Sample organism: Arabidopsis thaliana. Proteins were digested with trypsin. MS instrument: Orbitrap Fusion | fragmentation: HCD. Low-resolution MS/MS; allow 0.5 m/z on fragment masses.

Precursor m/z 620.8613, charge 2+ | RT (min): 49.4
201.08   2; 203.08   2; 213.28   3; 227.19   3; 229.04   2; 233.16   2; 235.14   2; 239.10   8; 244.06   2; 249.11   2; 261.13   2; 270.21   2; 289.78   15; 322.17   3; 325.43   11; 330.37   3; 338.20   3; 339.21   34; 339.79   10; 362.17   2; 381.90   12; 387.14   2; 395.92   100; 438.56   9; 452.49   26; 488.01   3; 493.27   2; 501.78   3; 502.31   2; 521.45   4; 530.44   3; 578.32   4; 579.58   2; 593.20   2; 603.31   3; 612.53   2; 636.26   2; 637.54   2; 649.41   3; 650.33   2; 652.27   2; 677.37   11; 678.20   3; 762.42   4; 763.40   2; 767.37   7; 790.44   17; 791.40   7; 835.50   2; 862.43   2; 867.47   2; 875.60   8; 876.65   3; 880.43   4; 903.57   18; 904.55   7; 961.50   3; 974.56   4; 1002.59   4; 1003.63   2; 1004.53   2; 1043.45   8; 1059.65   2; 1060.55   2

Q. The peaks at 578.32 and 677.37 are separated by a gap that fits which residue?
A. The difference is 99.05, which corresponds to valine (V), residue mass 99.07.

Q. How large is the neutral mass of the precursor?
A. Multiplying (m/z − 1.00728) by 2 gives a neutral mass of 1239.708 Da.

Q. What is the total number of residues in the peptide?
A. The peptide has 11 residues.

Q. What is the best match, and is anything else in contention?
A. RLNHGVLLVGY (99%)

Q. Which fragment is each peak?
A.
- y2, 239.10
- b2, 270.21
- b5(2+), 289.78
- y3, 338.20
- b6(2+), 339.21
- b7(2+), 395.92
- b8(2+), 452.49
- a4, 493.27
- b5, 578.32
- a6, 649.41
- b6, 677.37
- b6 13C, 678.20
- b7, 790.44
- b7 13C, 791.40
- a8, 875.60
- b8, 903.57
- b8 13C, 904.55
- b9, 1002.59
- b9 13C, 1003.63
- b10, 1059.65
- b10 13C, 1060.55